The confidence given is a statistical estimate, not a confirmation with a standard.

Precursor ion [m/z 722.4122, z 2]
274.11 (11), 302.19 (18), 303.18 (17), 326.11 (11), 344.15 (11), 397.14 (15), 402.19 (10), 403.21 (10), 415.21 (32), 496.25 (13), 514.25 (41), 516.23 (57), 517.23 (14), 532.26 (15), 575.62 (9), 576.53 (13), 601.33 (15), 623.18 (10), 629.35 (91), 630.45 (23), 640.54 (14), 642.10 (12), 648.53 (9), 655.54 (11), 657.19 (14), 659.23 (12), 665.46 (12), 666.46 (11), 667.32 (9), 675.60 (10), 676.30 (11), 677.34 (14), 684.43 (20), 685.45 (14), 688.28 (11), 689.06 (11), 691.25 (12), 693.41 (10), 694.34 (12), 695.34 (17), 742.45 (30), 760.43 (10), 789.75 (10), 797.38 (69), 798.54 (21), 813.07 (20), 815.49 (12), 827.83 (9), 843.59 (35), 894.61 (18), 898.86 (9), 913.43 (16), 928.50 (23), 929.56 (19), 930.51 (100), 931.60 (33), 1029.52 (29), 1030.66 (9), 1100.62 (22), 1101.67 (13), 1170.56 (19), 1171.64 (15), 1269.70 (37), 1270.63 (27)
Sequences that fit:
1. [Acetyl]-TSIAVSTIINQVR | 0.85
2. anything else | 0.15
Formula: C62H110N18O21; Precursor error: +0.4 ppm; Matched intensity: 67%; From protein: ATPase alpha subunit (TCDM_07023, V5AVB0); Position in protein: 210-222; Observed mass: 1442.810 Da
What each peak is: 274.11 is y2, 402.19 is y3, 516.23 is y4, 629.35 is y5, 742.45 is y6, 843.59 is y7, 930.51 is y8, 1029.52 is y9, 1100.62 is y10, 344.15 is b3, 415.21 is b4, 514.25 is b5, 601.33 is b6, 815.49 is b8, 928.50 is b9, 1170.56 is b11, 1269.70 is b12, 326.11 is b3-H2O, 397.14 is b4-H2O, 496.25 is b5-H2O, 684.43 is b7-H2O, 797.38 is b8-H2O, 517.23 is y4 13C, 630.45 is y5 13C, 798.54 is b8-H2O 13C, 931.60 is y8 13C, 1030.66 is y9 13C, 1101.67 is y10 13C, 1171.64 is b11 13C, 1270.63 is b12 13C

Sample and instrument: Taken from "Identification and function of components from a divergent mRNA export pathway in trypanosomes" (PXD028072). Origin (species): Trypanosoma cruzi Dm28c. Sample conditions: strain: Dm28c; genotype: wild type. The digestion used trypsin. Which instrument? LTQ Orbitrap XL ETD. Expect fragment mass errors of up to 0.5 m/z.